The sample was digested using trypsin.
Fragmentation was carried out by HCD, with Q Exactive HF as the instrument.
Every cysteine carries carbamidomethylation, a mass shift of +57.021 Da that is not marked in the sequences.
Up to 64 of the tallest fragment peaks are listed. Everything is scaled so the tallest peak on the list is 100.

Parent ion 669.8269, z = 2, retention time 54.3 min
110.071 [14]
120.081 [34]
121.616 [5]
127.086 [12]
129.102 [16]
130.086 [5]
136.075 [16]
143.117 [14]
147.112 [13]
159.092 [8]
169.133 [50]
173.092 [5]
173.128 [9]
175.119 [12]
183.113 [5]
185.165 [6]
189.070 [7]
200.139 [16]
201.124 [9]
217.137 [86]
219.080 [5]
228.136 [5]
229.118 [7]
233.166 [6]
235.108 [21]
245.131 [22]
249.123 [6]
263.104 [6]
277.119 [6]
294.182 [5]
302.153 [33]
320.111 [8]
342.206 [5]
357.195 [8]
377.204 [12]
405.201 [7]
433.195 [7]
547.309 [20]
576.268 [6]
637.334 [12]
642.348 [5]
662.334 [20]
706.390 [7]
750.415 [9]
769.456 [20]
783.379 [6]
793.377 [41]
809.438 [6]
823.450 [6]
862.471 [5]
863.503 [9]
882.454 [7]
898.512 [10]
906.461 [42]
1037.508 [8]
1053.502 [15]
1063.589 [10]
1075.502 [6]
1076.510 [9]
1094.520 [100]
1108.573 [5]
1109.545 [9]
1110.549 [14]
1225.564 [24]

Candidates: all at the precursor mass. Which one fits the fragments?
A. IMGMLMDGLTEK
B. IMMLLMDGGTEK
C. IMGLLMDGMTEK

IMGMLMDGLTEK, option A.

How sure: very strong
Assignments: 129.102 -> y1-18, 130.086 -> y1-17, 147.112 -> y1, 189.070 -> internal MG, 217.137 -> a2, 245.131 -> b2, 302.153 -> b3, 320.111 -> internal MGM, 377.204 -> y3, 405.201 -> a4, 433.195 -> b4, 547.309 -> y5, 662.334 -> y6, 793.377 -> y7, 906.461 -> y8, 1037.508 -> y9, 1076.510 -> y10-18, 1094.520 -> y10, 1225.564 -> y11